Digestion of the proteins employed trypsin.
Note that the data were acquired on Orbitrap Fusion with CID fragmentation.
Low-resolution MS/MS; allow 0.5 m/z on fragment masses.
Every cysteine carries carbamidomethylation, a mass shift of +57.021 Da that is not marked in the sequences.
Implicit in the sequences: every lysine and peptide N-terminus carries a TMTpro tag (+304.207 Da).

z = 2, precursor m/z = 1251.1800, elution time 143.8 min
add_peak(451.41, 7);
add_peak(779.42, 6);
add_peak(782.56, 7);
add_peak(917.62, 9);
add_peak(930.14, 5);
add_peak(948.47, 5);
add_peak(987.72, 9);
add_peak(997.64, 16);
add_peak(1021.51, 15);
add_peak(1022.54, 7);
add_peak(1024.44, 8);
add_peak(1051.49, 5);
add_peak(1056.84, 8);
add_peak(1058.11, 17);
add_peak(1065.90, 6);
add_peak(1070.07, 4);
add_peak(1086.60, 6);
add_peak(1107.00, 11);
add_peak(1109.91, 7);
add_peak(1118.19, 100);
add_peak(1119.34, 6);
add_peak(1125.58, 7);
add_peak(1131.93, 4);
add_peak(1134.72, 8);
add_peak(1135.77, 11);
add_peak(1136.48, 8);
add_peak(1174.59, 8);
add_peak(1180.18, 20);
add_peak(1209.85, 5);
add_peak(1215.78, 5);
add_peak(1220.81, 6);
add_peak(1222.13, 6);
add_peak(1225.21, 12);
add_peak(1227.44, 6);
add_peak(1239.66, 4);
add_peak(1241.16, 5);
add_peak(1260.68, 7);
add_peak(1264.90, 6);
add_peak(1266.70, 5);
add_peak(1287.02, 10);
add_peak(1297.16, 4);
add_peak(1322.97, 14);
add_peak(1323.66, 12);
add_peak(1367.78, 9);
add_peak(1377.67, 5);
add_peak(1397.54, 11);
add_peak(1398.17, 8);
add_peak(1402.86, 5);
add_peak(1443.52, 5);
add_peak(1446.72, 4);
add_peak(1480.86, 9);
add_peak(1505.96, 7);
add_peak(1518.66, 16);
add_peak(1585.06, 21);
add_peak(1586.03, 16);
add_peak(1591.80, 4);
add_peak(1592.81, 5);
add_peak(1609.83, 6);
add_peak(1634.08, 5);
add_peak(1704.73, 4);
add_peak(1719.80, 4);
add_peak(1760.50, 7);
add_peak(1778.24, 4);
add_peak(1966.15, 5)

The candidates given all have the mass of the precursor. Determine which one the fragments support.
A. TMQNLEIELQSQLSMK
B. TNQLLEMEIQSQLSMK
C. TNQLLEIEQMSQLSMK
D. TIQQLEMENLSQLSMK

A; TMQNLEIELQSQLSMK. b and y ions that find a matching peak: 12 for A, 8 for B, 5 for C and 5 for D.

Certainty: 0.99
Peak identities: y1 451.41; b4 779.42; y4 782.56; y6 997.64; b6 1021.51; b6 M+1 1022.54; y7 1125.58; b7 1134.72; y8-H2O 1220.81; y9 1367.78; y10 1480.86; y11 1609.83; b12 1719.80